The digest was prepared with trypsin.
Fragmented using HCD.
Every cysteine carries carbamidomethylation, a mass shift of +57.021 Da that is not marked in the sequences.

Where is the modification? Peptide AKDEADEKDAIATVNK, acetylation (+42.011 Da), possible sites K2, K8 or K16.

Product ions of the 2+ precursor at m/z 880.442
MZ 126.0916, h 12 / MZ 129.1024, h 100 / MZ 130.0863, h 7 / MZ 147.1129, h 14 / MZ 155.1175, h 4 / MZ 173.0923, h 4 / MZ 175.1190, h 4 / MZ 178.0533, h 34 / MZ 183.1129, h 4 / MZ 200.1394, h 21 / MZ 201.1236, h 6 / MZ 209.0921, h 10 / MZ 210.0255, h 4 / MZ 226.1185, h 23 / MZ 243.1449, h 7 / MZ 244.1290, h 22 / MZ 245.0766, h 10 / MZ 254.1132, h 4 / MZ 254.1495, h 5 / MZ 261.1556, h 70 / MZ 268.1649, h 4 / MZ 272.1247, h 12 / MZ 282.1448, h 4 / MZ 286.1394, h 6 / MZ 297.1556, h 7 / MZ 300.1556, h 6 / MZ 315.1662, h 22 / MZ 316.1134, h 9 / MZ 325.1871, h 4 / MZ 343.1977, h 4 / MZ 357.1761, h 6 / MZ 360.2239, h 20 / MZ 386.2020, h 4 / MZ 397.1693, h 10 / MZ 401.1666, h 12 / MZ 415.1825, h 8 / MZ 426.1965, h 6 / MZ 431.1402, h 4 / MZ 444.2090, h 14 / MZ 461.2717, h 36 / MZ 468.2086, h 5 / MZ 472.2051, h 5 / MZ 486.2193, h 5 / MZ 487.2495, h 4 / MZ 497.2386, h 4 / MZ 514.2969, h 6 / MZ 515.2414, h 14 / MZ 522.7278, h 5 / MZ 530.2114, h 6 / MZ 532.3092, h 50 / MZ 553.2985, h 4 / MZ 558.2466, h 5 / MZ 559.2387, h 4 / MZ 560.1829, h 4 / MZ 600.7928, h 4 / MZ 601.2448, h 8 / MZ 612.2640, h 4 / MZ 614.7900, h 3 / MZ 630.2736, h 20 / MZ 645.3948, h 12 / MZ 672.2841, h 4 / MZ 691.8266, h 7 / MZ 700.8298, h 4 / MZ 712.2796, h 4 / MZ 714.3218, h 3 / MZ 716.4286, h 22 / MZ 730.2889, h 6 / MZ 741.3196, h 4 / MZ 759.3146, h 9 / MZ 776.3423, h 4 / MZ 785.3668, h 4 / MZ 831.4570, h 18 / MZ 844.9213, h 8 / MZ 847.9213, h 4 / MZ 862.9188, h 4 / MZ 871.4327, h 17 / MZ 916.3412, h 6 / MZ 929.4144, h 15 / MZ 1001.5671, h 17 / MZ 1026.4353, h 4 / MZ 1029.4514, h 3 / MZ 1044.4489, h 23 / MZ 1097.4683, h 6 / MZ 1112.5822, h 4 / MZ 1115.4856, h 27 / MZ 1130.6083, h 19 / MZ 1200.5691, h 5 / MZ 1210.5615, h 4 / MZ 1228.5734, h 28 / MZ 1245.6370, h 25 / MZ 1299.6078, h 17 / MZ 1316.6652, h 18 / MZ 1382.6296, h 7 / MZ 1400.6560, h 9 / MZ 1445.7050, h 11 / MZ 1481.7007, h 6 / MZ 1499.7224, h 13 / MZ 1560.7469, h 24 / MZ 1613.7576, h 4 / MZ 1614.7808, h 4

K8 accounts for b3 at 315.1662, y11 at 1245.6370 and y14 at 1560.7469, which K2 cannot do. y2 at 261.1556, y4 at 461.2717 and y5 at 532.3092: consistent with K8, not with K16. The site is K8, that is, AKDEADEK[Acetyl]DAIATVNK.

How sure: 90%
Annotation: 147.1129 = y1 +K, 261.1556 = y2 +N, 360.2239 = y3 +V, 461.2717 = y4 +T, 532.3092 = y5 +A, 645.3948 = y6 +I, 716.4286 = y7 +A, 831.4570 = y8 +D, 1001.5671 = y9 +K[Acetyl], 1130.6083 = y10 +E, 1245.6370 = y11 +D, 1316.6652 = y12 +A, 1445.7050 = y13 +E, 1560.7469 = y14 +D, 844.9213 = y15^2 +K, 200.1394 = b2 +AK, 315.1662 = b3 +D, 444.2090 = b4 +E, 515.2414 = b5 +A, 630.2736 = b6 +D, 759.3146 = b7 +E, 929.4144 = b8 +K[Acetyl], 1044.4489 = b9 +D, 522.7278 = b9^2, 1115.4856 = b10 +A, 558.2466 = b10^2, 1228.5734 = b11 +I, 614.7900 = b11^2, 1299.6078 = b12 +A, 1400.6560 = b13 +T, 700.8298 = b13^2, 1499.7224 = b14 +V, 1613.7576 = b15 +N, 129.1024 = y1-H2O, 130.0863 = y1-NH3, 243.1449 = y2-H2O, 244.1290 = y2-NH3, 343.1977 = y3-NH3, 514.2969 = y5-H2O, 183.1129 = b2-NH3, 297.1556 = b3-H2O, 426.1965 = b4-H2O, 497.2386 = b5-H2O, 612.2640 = b6-H2O, 1026.4353 = b9-H2O, 1097.4683 = b10-H2O, 1210.5615 = b11-H2O, 691.8266 = b13-H2O^2, 1481.7007 = b14-H2O, 487.2495 = a5, 1200.5691 = a11, 871.4327 = precursor-H2O^2, 173.0923 = int AT, 201.1236 = int TV, 245.0766 = int DE, 282.1448 = int EK[Acetyl]-H2O, 286.1394 = int K[Acetyl]D, 300.1556 = int EK[Acetyl], 316.1134 = int DEA, 357.1761 = int K[Acetyl]DA, 386.2020 = int ATVN, 397.1693 = int DEK[Acetyl]-H2O, 415.1825 = int DEK[Acetyl], 431.1402 = int DEAD, 486.2193 = int ADEK[Acetyl], 530.2114 = int DEK[Acetyl]D, 126.0916 = immonium K(ac)-NH3